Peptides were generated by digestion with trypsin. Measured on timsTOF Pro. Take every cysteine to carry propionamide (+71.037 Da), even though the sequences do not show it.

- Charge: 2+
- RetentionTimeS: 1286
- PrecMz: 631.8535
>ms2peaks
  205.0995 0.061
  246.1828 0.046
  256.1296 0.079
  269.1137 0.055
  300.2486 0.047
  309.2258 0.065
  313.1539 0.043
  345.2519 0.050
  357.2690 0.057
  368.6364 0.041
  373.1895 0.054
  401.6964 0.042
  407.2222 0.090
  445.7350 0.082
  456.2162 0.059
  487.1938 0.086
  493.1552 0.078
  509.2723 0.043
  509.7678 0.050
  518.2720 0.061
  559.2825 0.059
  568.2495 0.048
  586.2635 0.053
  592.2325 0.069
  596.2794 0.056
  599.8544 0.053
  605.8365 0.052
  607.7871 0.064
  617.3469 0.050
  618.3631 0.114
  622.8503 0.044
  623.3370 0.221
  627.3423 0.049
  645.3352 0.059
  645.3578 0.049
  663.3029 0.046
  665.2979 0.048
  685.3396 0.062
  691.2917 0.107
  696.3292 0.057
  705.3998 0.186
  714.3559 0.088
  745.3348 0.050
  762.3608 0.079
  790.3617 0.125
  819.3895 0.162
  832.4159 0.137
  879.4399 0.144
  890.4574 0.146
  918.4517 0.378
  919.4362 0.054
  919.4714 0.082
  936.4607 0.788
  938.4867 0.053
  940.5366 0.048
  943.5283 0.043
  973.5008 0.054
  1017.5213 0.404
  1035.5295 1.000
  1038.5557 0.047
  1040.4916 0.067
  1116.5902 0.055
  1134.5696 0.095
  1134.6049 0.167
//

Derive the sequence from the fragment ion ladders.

The precursor appears at m/z 631.8535 with charge 2+; its neutral mass is 1261.692 Da.

y ladder, read from the C-terminal end, beginning with water plus a proton (19.018):
y2 246.1828: +227.1650 = maybe K + V; order not shown
y3 345.2519: +99.0691 = V
y5 618.3631: +273.1112 = maybe C(+71.04) + V, or S + W; order not shown
y6 705.3998: +87.0367 = S
y7 879.4399: +174.0401 = C(+71.04)
y8 936.4607: +57.0208 = G
y9 1035.5295: +99.0688 = V
y10 1134.6049: +99.0754 = V
Step from the final y ion to the whole peptide (MH+): 128.09 = K

b ions in order from the N-terminus, measured from a proton (1.007):
b 645.3352: +644.3279 = an unresolved gap
b 819.3895: +174.0543 = C(+71.04)
b 918.4517: +99.0622 = V
b 1017.5213: +99.0696 = V
b 1116.5902: +99.0689 = V
From the final b ion to the whole peptide (MH+ minus water): 128.10 = K

The peptide in the match is KVVGCSCVVVK, at 1261.689 Da by calculation.

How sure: almost certain
Peak assignments:
* 246.1828 = y2
* 345.2519 = y3
* 618.3631 = y5
* 705.3998 = y6
* 879.4399 = y7
* 936.4607 = y8
* 1035.5295 = y9
* 518.2720 = y9++
* 1134.6049 = y10
* 645.3352 = b6
* 819.3895 = b7
* 918.4517 = b8
* 1017.5213 = b9
* 509.2723 = b9++
* 1116.5902 = b10
* 919.4362 = y8-NH3
* 559.2825 = y10-NH3++
* 309.2258 = b3-H2O
* 617.3469 = a6
* 890.4574 = a8
* 622.8503 = parent-H2O++
* 623.3370 = parent-NH3++
* 373.1895 = internal CVV
* 493.1552 = internal GCSC